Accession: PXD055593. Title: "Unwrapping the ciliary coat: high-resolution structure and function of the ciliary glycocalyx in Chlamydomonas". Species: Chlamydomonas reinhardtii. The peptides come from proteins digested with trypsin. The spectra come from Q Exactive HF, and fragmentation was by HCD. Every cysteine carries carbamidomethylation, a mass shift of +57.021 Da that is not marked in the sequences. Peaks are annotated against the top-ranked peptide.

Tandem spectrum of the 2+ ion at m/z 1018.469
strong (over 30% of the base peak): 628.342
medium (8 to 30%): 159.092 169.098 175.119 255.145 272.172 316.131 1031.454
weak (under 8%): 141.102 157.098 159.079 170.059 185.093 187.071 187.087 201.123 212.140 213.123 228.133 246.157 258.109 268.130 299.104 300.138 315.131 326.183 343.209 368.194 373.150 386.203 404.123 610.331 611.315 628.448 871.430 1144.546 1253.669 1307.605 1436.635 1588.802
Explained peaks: AP-CO internal at 141.102, b2 at 157.098, W immonium at 159.092, AP internal at 169.098, y1 at 175.119, PS internal at 185.093, GE internal at 187.071, b3 at 228.133, y2-NH3 at 255.145, AGE internal at 258.109, y2 at 272.172, EW internal at 316.131, y3-NH3 at 326.183, y3 at 343.209, GEW internal at 373.150, CGAD internal at 404.123, y6-H2O at 610.331, y6-NH3 at 611.315, y6 at 628.342, y9 at 871.430, y10 at 1031.454, y11 at 1144.546, y12 at 1307.605, y13 at 1436.635
Peptide call: GVAGEWEYICGADPSTAPR
Estimated probability: 0.99
Other possibilities: none in contention
PTMs: only the fixed ones
Theoretical neutral mass: 2034.9105 Da
Intensity explained: 82%
Bond coverage: 11 of 18
Protein match: Cilia-and flagella-associated protein 96 (CHLRE_03g146127v5, A8J2Y0)
Measured neutral mass: 2034.923 Da
Order not shown by the fragments: G1-V2, G4-W6, G11-D13, P14-T16